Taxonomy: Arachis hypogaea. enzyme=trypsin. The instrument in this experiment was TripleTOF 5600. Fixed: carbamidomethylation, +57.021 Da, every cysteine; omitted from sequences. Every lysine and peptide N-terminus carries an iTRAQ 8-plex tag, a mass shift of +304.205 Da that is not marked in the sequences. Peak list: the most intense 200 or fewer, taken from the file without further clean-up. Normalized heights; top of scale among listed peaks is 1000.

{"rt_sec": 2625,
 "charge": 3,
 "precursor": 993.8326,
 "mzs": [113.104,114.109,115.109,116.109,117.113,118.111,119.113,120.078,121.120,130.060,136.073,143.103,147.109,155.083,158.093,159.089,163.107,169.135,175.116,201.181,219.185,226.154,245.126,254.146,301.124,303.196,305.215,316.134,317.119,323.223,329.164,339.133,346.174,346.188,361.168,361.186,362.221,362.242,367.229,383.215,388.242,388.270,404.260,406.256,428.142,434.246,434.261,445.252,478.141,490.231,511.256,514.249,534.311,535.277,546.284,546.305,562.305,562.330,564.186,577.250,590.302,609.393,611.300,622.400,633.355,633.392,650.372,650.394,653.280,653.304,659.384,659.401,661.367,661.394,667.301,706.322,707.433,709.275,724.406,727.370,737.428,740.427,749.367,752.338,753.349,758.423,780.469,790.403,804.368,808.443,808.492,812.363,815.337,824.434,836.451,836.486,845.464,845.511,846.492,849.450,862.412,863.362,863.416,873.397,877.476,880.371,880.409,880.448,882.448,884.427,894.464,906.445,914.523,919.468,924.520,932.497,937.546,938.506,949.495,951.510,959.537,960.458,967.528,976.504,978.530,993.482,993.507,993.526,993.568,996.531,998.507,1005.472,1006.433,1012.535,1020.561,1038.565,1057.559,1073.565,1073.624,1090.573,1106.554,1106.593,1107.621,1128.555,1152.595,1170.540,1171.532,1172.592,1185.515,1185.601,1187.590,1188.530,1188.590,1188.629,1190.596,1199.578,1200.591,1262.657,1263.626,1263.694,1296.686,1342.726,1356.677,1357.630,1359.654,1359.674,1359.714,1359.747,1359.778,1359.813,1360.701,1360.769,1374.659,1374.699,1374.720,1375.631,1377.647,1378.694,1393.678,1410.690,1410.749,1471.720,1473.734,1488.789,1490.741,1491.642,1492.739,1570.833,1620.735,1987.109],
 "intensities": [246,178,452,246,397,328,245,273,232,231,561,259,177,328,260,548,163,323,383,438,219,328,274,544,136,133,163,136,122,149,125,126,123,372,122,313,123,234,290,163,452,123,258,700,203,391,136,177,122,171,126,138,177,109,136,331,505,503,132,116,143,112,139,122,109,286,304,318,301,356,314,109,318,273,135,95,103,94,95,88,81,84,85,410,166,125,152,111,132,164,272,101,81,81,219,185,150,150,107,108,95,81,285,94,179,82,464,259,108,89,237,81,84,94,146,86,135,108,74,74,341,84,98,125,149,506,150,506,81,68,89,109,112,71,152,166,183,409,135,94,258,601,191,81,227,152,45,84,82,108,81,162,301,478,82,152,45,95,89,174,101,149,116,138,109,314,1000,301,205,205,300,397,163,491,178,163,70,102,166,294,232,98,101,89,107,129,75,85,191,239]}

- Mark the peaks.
  y1 +R (175.12), y3 +GN (346.19), y4 +V (445.25), y5 +T (546.31), y6 +L (659.38), y8 +SV (845.46), y9 +N (959.54), y10 +N (1073.57), y11 +N (1187.59), b1 +T (406.26), b3 +PF (650.37), b4 +W (836.45), b6 +TT (1038.57), b7 +N (1152.60), b10 +SGN (1410.69), y1-NH3 (158.09), y7-H2O (740.43), y12-NH3 (1356.68), y16-NH3^2+ (862.41), b6-H2O (1020.56), b10-NH3 (1393.68), b11-NH3 (1490.74), immonium W (159.09), tag reporter (113.10), tag reporter (114.11), tag reporter (115.11), tag reporter (116.11), tag reporter (117.11), tag reporter (118.11), tag reporter (119.11), tag reporter (121.12)

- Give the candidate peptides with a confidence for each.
  TPFWTTNSGNPVWNNNSVLTVGNR
Confidence: 99%
Next best: none in contention

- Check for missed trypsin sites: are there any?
  Count: 0.

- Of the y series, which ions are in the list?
  y1, y3, y4, y5, y6, y8, y9, y10 and y11.